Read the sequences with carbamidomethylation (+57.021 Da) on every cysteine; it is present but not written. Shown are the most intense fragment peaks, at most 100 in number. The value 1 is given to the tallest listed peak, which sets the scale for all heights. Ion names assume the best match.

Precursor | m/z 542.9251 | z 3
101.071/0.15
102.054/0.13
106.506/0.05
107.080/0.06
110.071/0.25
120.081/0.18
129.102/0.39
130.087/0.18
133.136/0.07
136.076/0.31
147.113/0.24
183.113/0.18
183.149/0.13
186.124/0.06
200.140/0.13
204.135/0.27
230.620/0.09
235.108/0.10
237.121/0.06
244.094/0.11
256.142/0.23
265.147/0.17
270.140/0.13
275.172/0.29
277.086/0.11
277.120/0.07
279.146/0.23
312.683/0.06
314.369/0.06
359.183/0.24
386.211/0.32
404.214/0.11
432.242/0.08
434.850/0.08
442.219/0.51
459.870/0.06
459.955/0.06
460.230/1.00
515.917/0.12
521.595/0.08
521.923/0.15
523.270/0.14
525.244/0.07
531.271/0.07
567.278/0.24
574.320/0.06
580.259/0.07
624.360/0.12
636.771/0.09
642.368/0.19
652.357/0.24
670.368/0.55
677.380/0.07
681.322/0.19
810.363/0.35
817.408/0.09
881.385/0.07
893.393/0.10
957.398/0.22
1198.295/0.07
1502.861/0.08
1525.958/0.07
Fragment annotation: [(147.113, "y1"), (204.135, "y2"), (275.172, "y3"), (404.214, "y4"), (567.278, "y5"), (681.322, "y6"), (810.363, "y7"), (957.398, "y8"), (359.183, "b2"), (460.230, "b3"), (230.620, "b3++"), (279.146, "b4++"), (670.368, "b5"), (817.408, "b6"), (129.102, "y1-H2O"), (130.087, "y1-NH3"), (186.124, "y2-H2O"), (442.219, "b3-H2O"), (270.140, "b4-H2O++"), (652.357, "b5-H2O"), (521.595, "prec-CH4SO+++"), (244.094, "EN internal"), (277.086, "M[Oxidation]E internal"), (102.054, "immonium E"), (136.076, "immonium Y")]
Putative peptide: RW[Oxidation]TPIM[Oxidation]ENYEAGK
Confidence in the match: 0.75

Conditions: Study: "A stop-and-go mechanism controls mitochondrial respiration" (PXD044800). Source species: Saccharomyces cerevisiae. Sample details: material: mitochondria. Protein digestion was performed with trypsin. Acquisition instrument: Orbitrap Exploris 480.